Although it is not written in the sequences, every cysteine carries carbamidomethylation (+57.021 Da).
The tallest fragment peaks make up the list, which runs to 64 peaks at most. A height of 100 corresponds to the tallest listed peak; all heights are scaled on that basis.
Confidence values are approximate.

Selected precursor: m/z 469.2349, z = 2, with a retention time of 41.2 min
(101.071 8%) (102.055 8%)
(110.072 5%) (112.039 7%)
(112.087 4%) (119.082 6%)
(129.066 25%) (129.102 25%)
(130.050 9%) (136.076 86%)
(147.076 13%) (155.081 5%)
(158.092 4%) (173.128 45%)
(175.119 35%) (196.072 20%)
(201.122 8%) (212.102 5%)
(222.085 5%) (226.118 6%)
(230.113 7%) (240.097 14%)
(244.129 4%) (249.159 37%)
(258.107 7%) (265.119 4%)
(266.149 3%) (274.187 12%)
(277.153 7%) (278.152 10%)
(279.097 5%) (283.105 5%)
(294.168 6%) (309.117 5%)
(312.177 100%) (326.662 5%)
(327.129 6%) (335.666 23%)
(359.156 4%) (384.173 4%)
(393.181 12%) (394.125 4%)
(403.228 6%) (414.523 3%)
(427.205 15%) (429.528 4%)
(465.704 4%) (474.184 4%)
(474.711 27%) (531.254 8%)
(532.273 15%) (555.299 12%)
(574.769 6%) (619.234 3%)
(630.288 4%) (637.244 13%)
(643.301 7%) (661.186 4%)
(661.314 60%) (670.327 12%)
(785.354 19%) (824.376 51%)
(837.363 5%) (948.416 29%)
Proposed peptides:
* IYEEEVR 99%
Mods: none; Formula: C41H64N10O15; Calculated monoisotopic mass: 936.4553 Da; Matched intensity: 36%; Cleavages seen: 6 of 6; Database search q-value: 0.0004; Species: Mus musculus; Observed mass: 936.455 Da; Stretches of unproven order: none
Interpreted peaks: y1+ 175.119 | y2+ 274.187 | y3+ 403.228 | y4+ 532.273 | y5+ 661.314 | y6+ 824.376 | b2+ 277.153 | y1-NH3+ 158.092 | y5-H2O+ 643.301 | a2+ 249.159 | immonium E 102.055 | immonium R-NH3 112.087 | immonium Y 136.076

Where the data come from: Organism of origin: Mus musculus. Recorded for this sample: genotype: wild type; material: forebrain; extract: integral membrane fraction (carbonate-extracted); time: adult. Cleavage enzyme: trypsin.